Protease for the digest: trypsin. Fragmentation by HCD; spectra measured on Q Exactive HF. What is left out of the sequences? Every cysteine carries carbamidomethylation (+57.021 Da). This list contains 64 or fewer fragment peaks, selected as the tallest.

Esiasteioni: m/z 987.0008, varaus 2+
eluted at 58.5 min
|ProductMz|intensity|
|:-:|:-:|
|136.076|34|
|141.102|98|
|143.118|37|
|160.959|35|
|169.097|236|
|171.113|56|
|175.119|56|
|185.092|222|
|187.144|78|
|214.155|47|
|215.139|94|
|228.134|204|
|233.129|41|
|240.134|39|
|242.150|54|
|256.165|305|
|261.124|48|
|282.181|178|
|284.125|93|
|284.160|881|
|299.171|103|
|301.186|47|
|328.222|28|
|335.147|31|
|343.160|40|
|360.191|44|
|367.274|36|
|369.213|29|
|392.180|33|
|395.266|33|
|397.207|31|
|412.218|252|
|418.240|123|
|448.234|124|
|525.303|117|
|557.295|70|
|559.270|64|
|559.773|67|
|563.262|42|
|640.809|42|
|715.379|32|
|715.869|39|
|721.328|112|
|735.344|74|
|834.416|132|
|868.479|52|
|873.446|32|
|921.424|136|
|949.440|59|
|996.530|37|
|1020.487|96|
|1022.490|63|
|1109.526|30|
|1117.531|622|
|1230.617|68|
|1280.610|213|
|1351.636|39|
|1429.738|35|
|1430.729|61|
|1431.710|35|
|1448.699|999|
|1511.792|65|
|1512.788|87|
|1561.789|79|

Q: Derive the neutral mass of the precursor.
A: Mass (neutral) 1971.987 Da, computed as (m/z − 1.00728) × 2.

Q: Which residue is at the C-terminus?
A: Arginine, R.

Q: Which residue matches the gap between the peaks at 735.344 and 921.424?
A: The two peaks differ by 186.080; this matches tryptophan (W), residue mass 186.079.

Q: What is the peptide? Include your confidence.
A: {"[Acetyl]-AAVQLPAPYVWTADICR": 0.98}

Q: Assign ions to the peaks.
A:
- 1448.699: y12
- 284.160: b3
- 256.165: a3
- 412.218: b4
- 169.097: internal-PA
- 185.092: b2
- 1280.610: y10
- 228.134: internal-VQ
- 282.181: internal-LPA
- 921.424: y7
- 448.234: y3
- 525.303: b5
- 299.171: internal-AVQ
- 141.102: internal-PA-CO
- 1020.487: y8
- 1561.789: y13
- 735.344: y6
- 171.113: internal-AV
- 175.119: y1
- 242.150: internal-QL
- 261.124: internal-PY
- 214.155: internal-QL-CO
- 360.191: internal-PYV
- 640.809: y10(2+)
- 563.262: y4
- 233.129: internal-PY-CO
- 1351.636: y11
- 143.118: internal-AV-CO
- 136.076: imm. Y
- 335.147: y2

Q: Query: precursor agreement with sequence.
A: We calculate m/z 987.0011, so the error is -0.3 ppm.

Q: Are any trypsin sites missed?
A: Missed sites: 0.

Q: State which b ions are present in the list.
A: b2, b3, b4 and b5.